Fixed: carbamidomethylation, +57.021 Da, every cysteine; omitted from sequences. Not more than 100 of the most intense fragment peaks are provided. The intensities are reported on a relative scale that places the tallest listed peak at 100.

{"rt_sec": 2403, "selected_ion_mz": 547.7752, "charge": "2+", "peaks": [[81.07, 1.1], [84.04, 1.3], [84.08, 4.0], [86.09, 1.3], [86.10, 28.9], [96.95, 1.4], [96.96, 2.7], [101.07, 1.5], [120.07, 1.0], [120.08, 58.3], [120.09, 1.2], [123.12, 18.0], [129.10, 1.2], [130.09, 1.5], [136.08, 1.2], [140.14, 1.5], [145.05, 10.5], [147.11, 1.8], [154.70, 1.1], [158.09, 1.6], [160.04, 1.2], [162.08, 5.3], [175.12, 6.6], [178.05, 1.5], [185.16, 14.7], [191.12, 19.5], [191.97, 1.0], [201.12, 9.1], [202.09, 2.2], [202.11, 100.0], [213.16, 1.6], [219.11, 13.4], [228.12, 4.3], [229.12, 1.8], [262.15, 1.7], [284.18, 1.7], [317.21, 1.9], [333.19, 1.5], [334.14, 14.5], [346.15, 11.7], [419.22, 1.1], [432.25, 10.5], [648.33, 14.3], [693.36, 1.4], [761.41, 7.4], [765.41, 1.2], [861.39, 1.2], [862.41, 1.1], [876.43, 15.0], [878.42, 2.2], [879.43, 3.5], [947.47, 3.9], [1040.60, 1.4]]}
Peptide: FADLTDVASR
How sure: confident, 99%
Modified residues: none; Monoisotopic mass: 1093.5404 Da; Intensity explained: 49%; Bond coverage: 8 of 9; Order not shown by the fragments: T5-D6
Assignments: 86.10 = imm. L/I, 120.08 = imm. F, 158.09 = y1-NH3, 175.12 = y1, 191.12 = a2, 201.12 = int(DL-CO), 219.11 = b2, 229.12 = int(DL), 262.15 = y2, 333.19 = y3, 334.14 = b3, 432.25 = y4, 648.33 = y6, 761.41 = y7, 876.43 = y8, 947.47 = y9

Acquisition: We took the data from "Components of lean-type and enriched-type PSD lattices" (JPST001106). Conditions of this sample: organism: Rattus norvegicus. Protease used: trypsin. Data were collected with HCD fragmentation on Q Exactive.